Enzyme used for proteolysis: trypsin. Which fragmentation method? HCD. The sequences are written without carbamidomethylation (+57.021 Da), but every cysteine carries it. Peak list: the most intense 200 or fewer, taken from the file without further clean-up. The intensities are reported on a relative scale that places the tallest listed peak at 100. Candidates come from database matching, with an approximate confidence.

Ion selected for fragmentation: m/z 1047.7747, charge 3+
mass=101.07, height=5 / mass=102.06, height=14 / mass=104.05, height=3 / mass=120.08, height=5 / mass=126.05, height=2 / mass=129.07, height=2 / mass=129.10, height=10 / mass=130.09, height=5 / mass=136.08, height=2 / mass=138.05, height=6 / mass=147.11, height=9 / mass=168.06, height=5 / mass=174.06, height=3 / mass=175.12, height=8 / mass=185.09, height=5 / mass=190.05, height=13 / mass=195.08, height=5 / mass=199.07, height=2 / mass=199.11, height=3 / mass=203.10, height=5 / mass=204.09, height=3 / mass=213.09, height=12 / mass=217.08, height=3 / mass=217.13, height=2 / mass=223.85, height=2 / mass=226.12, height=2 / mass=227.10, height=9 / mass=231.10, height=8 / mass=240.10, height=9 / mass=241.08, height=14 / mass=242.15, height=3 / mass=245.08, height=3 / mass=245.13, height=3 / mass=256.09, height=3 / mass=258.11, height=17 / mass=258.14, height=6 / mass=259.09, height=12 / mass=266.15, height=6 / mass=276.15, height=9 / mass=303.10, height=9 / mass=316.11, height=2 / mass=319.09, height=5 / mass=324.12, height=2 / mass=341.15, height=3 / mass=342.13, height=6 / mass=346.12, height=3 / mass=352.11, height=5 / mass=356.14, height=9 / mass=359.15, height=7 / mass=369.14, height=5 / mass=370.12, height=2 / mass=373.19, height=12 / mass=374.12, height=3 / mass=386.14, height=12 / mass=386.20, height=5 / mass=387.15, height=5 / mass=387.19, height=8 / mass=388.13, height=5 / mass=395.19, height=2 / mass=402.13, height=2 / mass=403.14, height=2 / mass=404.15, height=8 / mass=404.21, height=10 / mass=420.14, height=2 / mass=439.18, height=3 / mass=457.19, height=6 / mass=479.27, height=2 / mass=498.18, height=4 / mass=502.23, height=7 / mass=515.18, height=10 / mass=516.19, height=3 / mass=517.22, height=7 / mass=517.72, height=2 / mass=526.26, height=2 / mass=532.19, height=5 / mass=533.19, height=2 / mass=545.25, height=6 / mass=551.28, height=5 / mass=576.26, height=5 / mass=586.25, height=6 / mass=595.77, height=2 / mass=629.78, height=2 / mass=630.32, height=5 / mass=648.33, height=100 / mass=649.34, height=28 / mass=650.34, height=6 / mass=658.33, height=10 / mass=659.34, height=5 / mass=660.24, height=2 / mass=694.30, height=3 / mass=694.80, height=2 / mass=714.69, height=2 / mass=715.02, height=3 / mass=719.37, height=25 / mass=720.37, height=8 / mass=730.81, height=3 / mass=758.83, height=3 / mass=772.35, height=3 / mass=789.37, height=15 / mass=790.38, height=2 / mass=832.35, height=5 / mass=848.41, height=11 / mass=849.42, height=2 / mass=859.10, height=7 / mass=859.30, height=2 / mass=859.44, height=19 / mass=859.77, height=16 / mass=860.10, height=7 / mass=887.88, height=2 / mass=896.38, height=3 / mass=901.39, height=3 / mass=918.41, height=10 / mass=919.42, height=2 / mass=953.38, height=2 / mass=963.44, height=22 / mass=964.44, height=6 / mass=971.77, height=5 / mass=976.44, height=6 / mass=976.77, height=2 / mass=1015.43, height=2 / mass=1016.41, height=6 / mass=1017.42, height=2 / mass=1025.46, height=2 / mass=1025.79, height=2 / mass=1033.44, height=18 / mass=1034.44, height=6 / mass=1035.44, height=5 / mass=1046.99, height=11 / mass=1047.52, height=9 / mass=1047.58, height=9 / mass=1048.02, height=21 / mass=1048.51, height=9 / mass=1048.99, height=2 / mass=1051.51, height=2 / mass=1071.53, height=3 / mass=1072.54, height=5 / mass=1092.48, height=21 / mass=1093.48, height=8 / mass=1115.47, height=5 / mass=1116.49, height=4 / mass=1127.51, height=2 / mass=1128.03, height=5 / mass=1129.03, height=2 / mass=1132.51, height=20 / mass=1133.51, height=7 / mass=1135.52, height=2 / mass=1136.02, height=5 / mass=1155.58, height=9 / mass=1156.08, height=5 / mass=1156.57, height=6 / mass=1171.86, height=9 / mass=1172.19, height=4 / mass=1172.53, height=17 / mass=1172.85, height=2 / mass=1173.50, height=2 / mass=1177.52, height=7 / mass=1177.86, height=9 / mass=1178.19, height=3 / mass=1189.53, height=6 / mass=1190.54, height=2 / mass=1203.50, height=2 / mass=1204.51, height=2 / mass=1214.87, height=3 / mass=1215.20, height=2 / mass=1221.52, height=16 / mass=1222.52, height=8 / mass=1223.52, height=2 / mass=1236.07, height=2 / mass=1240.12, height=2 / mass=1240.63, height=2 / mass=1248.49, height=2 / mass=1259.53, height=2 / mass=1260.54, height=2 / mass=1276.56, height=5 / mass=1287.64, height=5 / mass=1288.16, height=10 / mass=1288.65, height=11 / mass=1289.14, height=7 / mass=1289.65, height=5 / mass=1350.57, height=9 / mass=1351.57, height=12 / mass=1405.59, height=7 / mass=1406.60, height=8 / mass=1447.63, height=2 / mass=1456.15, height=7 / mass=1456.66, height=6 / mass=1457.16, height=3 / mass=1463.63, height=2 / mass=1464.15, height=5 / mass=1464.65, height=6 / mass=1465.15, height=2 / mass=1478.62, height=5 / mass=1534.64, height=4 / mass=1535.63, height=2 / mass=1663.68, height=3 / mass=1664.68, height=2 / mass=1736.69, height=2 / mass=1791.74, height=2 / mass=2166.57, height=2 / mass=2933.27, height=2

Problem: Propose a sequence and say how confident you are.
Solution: QREMLMEDVGSEEEQEEEDEAPFQEK
ID confidence: firm

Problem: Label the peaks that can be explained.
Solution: 648.33: y5, 649.34: y5+i, 719.37: y6, 963.44: y8, 1092.48: y9, 1132.51: b9, 1033.44: b8, 258.11: int(EQ), 1221.52: y10, 789.37: b6, 241.08: int(EE-H2O), 102.06: Imm-E, 1351.57: y11+i, 259.09: int(EE), 373.19: int(PFQ), 848.41: y7, 404.21: y3, 658.33: b5, 918.41: b7, 129.10: y1-H2O, 147.11: y1, 276.15: y2, 1350.57: y11, 240.10: int(EQ-H2O), 387.19: y3-NH3, 231.10: int(EE-CO), 720.37: y6+i, 1093.48: y9+i, 1222.52: y10+i, 1406.60: b12+i, 359.15: int(DVGS), 1405.59: b12, 1133.51: b9+i, 502.23: int(PFQE), 517.22: b8(2+), 1016.41: b8-NH3, 1189.53: b10, 650.34: y5+2i, 964.44: y8+i, 1034.44: b8+i, 545.25: b4, 258.14: y2-H2O, 1478.62: y12, 387.15: int(EEQ), 659.34: b5+i, 1115.47: b9-NH3, 101.07: a1, 130.09: y1-NH3, 388.13: int(EEE), 386.20: y3-H2O, 1035.44: b8+2i, 369.14: int(EEQ-H2O), 1276.56: b11, 832.35: b14(2+), 120.08: Imm-F, 551.28: y4, 630.32: y5-H2O, 1534.64: b13, 346.12: int(SEE), 104.05: Imm-M, 245.08: int(ED), 217.08: int(SE), 694.30: b12-H2O(2+), 772.35: b6-NH3, 730.81: y12-H2O(2+), 758.83: b13-H2O(2+), 901.39: b7-NH3, 896.38: b15(2+), 1663.68: b14, 245.13: int(ML), 374.12: int(EED), 517.72: b8(2+)+i, 199.07: int(SE-H2O), 1203.50: y10-H2O, 1791.74: b15, 1204.51: y10-H2O+i, 849.42: y7+i, 316.11: int(DEA), 1664.68: b14+i, 1017.42: b8-NH3+i, 629.78: b11-H2O(2+), 1736.69: y14, 919.42: b7+i, 370.12: int(EEE-H2O), 403.14: int(GSEE), 790.38: b6+i, 395.19: b6(2+), 1259.53: b11-NH3, 1260.54: b11-NH3+i, 1190.54: b10+i, 694.80: b12-H2O(2+)+i, 1015.43: b8-H2O, 1223.52: y10+2i

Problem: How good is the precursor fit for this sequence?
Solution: Computed m/z 1047.7764, giving -1.6 ppm error.

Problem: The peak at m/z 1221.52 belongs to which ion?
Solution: Identity of m/z 1221.52: y10 - the last 10 residues (EEDEAPFQEK), charge 1+.

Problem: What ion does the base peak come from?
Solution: At m/z 648.33: y5, corresponding to the last 5 residues (PFQEK), charge 1+.

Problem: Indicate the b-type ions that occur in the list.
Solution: b4, b5, b6, b7, b8, b9, b10, b11, b12, b13, b14 and b15.